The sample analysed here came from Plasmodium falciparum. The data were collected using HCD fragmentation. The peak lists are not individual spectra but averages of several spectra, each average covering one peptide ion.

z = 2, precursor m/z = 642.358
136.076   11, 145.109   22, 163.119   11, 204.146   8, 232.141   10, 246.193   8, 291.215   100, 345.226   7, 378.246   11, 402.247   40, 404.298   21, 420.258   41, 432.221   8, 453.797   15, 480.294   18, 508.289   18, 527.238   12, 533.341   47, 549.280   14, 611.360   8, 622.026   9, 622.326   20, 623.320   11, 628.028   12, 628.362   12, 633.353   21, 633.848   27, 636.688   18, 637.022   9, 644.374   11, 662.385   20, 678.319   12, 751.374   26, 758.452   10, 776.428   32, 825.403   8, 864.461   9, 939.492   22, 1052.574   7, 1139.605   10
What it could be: {"(itraq4)-SLYNEIEK(itraq4)": "near certain"}
Modifications: an iTRAQ 4-plex tag on the N-terminus and an iTRAQ 4-plex tag on K8 | Chemical formula: C52[13C]6H94N12[15N]2O18 | Bonds covered: 7 of 7
Peak assignments: Y immonium (136.076) | whole tag (145.109) | a1 (204.146) | b1 (232.141) | y1 (291.215) | b2 (345.226) | y2-H2O (402.247) | y2 (420.258) | a3 (480.294) | b3 (508.289) | y3 (533.341) | b4 (622.326) | b4 M+1 (623.320) | precursor-H2O++ (633.353) | precursor-NH3++ (633.848) | y4-H2O (644.374) | y4 (662.385) | b5 (751.374) | y5 (776.428) | b6 (864.461) | y6 (939.492) | y7 (1052.574)